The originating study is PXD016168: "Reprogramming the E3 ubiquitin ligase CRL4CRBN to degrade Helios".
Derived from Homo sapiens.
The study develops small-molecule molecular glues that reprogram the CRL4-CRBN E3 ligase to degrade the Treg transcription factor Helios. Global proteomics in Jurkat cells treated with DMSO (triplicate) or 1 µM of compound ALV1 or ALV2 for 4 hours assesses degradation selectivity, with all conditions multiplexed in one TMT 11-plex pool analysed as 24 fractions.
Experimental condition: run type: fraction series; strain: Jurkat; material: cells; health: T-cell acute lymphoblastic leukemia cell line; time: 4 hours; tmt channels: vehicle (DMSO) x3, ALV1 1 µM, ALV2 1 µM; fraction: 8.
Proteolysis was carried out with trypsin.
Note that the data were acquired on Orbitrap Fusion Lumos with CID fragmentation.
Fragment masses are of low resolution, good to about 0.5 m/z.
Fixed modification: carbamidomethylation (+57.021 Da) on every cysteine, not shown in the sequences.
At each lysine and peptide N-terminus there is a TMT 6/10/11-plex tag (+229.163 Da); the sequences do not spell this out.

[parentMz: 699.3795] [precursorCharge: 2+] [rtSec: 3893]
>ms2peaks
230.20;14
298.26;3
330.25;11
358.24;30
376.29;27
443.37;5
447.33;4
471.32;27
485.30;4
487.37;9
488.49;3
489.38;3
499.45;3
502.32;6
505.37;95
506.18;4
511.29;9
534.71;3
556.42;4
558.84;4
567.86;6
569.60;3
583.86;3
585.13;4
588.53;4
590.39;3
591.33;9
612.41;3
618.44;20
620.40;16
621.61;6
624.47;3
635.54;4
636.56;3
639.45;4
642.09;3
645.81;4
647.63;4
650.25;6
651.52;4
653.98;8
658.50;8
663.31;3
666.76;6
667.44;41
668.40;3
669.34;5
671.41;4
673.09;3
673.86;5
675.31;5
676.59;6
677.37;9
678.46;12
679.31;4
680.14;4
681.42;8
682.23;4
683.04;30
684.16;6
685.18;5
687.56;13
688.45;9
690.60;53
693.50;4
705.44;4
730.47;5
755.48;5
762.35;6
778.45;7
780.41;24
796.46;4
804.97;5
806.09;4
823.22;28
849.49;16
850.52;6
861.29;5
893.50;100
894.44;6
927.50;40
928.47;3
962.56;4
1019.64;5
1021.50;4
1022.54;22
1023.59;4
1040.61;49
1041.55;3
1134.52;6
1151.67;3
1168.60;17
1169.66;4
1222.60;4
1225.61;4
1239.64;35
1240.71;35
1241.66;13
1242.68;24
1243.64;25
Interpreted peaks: 376.29 -> y1, 505.37 -> y2, 620.40 -> y3, 780.41 -> y4, 927.50 -> y5, 1040.61 -> y6, 358.24 -> b1, 471.32 -> b2, 618.44 -> b3, 778.45 -> b4, 893.50 -> b5, 1022.54 -> b6, 487.37 -> y2-H2O, 762.35 -> y4-H2O, 330.25 -> a1, 443.37 -> a2, 590.39 -> a3, 690.60 -> parent-H2O²⁺, 488.49 -> y2-H2O 13C, 506.18 -> y2 13C, 894.44 -> b5 13C, 928.47 -> y5 13C, 1041.55 -> y6 13C
Proposed peptide: QLFCDEK (almost certain, 99%)
Modified residues: only the fixed ones
Mass error: +1.3 ppm
Bonds covered: 6 of 6
Source protein: Zinc finger protein 518A (ZNF518A, Q6AHZ1)
Protein's organism: Homo sapiens
Precursor neutral mass: 1396.744 Da
Stretches of unproven order: none